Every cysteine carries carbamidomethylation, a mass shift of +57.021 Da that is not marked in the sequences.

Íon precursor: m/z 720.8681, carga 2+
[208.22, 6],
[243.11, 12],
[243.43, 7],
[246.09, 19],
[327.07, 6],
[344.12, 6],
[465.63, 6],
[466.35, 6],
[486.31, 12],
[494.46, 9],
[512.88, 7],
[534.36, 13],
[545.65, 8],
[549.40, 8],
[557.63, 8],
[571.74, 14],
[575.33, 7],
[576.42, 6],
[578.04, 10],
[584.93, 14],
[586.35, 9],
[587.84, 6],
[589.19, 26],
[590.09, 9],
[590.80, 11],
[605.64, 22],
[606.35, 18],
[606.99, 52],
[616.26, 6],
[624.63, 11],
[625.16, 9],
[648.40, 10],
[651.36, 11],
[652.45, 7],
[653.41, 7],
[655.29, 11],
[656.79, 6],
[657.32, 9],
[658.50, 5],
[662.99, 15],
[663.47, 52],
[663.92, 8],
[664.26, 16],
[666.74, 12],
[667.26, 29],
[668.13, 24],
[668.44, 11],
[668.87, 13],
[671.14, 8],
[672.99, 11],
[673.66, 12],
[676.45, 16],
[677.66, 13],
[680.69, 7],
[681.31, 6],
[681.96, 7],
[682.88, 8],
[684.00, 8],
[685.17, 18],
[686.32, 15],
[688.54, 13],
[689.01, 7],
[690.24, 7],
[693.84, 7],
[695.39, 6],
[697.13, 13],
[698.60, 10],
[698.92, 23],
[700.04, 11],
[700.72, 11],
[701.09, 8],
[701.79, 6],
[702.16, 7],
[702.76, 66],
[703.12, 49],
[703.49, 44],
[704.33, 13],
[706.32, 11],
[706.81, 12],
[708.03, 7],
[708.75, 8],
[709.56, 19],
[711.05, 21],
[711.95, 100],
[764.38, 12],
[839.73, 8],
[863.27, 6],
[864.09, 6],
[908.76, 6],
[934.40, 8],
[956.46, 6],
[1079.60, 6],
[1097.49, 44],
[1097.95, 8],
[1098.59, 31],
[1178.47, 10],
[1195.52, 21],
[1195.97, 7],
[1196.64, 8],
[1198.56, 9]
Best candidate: NKTPHVSVCGDVK
Posterior probability: 0.99
PTMs: only the fixed ones | Backbone bonds with an ion: 3 of 12 | Order not shown by the fragments: N1-K2, P4-D11, V12-K13
Fragment ions:
| m/z | ion |
|---|---|
| 711.95 | precursor-H2O^2 |
| 1097.49 | y10 |
| 1195.52 | b11 |
| 246.09 | y2 |
| 243.11 | b2 |
| 764.38 | y7 or b7 |
| 1178.47 | b11-NH3 |
| 578.04 | y5 or b5 |
| 1198.56 | y11 |
| 549.40 | y10^2 |
| 327.07 | b3-NH3 |
| 1079.60 | y10-H2O |

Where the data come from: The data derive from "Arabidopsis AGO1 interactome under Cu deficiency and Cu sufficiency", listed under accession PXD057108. The sample under study is from Arabidopsis thaliana. Recorded for this sample: strain: Col-0; material: seedlings; time: 12 days growth; extract: Strep-Tactin affinity purification of TST-AGO1 complexes. Proteins were digested with trypsin. Fragmentation: CID; instrument: Orbitrap Fusion. Low-resolution MS/MS; allow 0.5 m/z on fragment masses.